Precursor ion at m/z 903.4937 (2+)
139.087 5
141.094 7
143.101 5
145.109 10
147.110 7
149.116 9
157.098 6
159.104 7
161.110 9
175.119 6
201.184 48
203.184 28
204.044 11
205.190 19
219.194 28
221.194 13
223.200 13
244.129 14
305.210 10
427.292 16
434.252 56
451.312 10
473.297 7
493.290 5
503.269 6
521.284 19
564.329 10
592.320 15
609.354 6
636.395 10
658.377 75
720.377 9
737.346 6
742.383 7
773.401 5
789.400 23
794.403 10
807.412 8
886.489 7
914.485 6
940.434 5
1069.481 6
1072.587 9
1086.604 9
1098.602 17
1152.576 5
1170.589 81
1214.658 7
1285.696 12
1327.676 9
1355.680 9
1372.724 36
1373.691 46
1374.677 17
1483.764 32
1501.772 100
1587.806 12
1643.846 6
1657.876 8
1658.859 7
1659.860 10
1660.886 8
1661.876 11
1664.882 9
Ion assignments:
- 451.312: y(1)+ +K(+304.21)
- 636.395: y(4)+ +GGA
- 773.401: y(5)+ +D(+21.98)
- 886.489: y(6)+ +I
- 1086.604: y(8)+ +SI
- 1214.658: y(9)+ +Q
- 1285.696: y(10)+ +A
- 1372.724: y(11)+ +S
- 434.252: b(1)+ +(+304.21)-E
- 521.284: b(2)+ +S
- 592.320: b(3)+ +A
- 720.377: b(4)+ +Q
- 807.412: b(5)+ +S
- 1170.589: b(8)+ +IID(+21.98)
- 503.269: b(2)-H2O+
- 789.400: b(5)-H2O+
- 1152.576: b(8)-H2O+
- 493.290: a(2)+
- 564.329: a(3)+
- 305.210: whole tag
Proposed peptides:
- (+304.21)-ESAQSIIDGGAK(+304.21) + a sodium ion in place of a proton (+21.982 Da) (site open), probability 90%
Species: Phaeodactylum tricornutum
Observed mass: 1804.973 Da

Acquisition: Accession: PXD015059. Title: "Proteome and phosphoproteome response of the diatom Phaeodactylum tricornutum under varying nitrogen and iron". The biological material was derived from Phaeodactylum tricornutum. Protease for the digest: trypsin. Acquisition instrument: LTQ Orbitrap Velos.